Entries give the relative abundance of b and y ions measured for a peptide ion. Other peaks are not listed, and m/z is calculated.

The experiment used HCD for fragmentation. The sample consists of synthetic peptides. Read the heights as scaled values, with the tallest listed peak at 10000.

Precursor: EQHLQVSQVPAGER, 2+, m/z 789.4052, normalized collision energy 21
175.119 | 818 [y1]
361.183 | 435 [y3]
395.167 | 2322 [b3]
508.251 | 2910 [b4]
529.273 | 7622 [y5]
628.341 | 1860 [y6]
636.310 | 2010 [b5]
660.855 | 10000 [y12++]
724.884 | 1980 [y13++]
735.378 | 3674 [b6]
756.400 | 959 [y7]
822.410 | 765 [b7]
843.432 | 4597 [y8]
942.500 | 2634 [y9]
950.469 | 1076 [b8]
1049.537 | 5703 [b9]
1070.559 | 4060 [y10]
1183.643 | 1737 [y11]
1320.702 | 962 [y12]
1403.691 | 340 [b13]

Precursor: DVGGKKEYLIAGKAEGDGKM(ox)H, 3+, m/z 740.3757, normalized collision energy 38
156.077 | 10000 [y1]
215.103 | 2059 [b2]
272.124 | 806 [b3]
303.112 | 2031 [y2]
329.146 | 449 [b4]
431.207 | 290 [y3]
439.224 | 418 [b8++]
457.241 | 750 [b5]
488.229 | 1490 [y4]
558.759 | 231 [y11++]
585.336 | 628 [b6]
660.277 | 1100 [y6]
714.378 | 950 [b7]
715.904 | 835 [b14++]
780.425 | 234 [b15++]
789.320 | 597 [y7]
860.357 | 1599 [y8]
877.441 | 944 [b8]
990.525 | 1541 [b9]
1045.473 | 621 [y10]
1103.609 | 792 [b10]
1116.510 | 489 [y11]
1231.668 | 273 [b12]

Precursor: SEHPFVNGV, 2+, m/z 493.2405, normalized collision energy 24
118.086 | 4954 [y1]
175.108 | 6733 [y2]
217.082 | 903 [b2]
289.151 | 2411 [y3]
354.141 | 4902 [b3]
406.190 | 1057 [b7++]
451.194 | 384 [b4]
598.262 | 4497 [b5]
632.340 | 506 [y6]
697.330 | 10000 [b6]
811.373 | 7710 [b7]
868.395 | 7393 [b8]

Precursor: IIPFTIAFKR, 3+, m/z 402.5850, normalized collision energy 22
175.119 | 128 [y1]
227.175 | 1153 [b2]
261.163 | 31 [y4++]
303.214 | 52 [y2]
317.705 | 20 [y5++]
368.229 | 185 [y6++]
441.763 | 482 [y7++]
450.282 | 210 [y3]
490.290 | 10000 [y8++]
521.319 | 490 [y4]
546.832 | 206 [y9++]
634.404 | 329 [y5]
735.451 | 1122 [y6]
882.520 | 272 [y7]

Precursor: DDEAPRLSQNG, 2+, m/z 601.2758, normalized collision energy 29
190.082 | 2295 [y2]
231.061 | 6387 [b2]
318.141 | 442 [y3]
360.104 | 8286 [b3]
386.209 | 307 [y7++]
405.173 | 331 [y4]
421.728 | 145 [y8++]
431.141 | 2371 [b4]
486.249 | 92 [y9++]
506.738 | 239 [b9++]
518.257 | 115 [y5]
563.760 | 304 [b10++]
674.358 | 393 [y6]
684.295 | 504 [b6]
771.411 | 10000 [y7]
797.379 | 776 [b7]
842.448 | 2571 [y8]
884.411 | 999 [b8]
971.490 | 840 [y9]
1012.469 | 2482 [b9]

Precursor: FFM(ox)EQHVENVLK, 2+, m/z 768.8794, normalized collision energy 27
147.113 | 7739 [y1]
260.197 | 8970 [y2]
295.144 | 3630 [b2]
359.265 | 1426 [y3]
419.743 | 153 [y7++]
442.180 | 3484 [b3]
468.208 | 217 [b7++]
473.308 | 3582 [y4]
483.772 | 215 [y8++]
532.729 | 407 [b8++]
548.293 | 517 [y9++]
571.222 | 1859 [b4]
589.750 | 4612 [b9++]
602.351 | 5259 [y5]
621.811 | 10000 [y10++]
639.285 | 3267 [b10++]
695.345 | 5239 [y11++]
699.281 | 1427 [b5]
701.419 | 4277 [y6]
836.340 | 2272 [b6]
838.478 | 6997 [y7]
935.408 | 2510 [b7]
966.537 | 2649 [y8]
1064.451 | 1945 [b8]
1095.579 | 3513 [y9]
1178.494 | 1987 [b9]
1242.615 | 2019 [y10]
1277.562 | 4143 [b10]
1390.646 | 2529 [b11]

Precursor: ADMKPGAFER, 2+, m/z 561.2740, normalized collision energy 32
175.119 | 1559 [y1]
187.071 | 290 [b2]
304.162 | 80 [y2]
318.112 | 345 [b3]
338.674 | 537 [y6++]
402.722 | 748 [y7++]
446.207 | 219 [b4]
451.230 | 95 [y3]
468.242 | 667 [y8++]
474.218 | 44 [b9++]
522.267 | 107 [y4]
525.755 | 560 [y9++]
543.260 | 107 [b5]
579.289 | 404 [y5]
671.318 | 68 [b7]
676.341 | 10000 [y6]
804.436 | 559 [y7]
935.477 | 120 [y8]
947.429 | 38 [b9]
1050.504 | 55 [y9]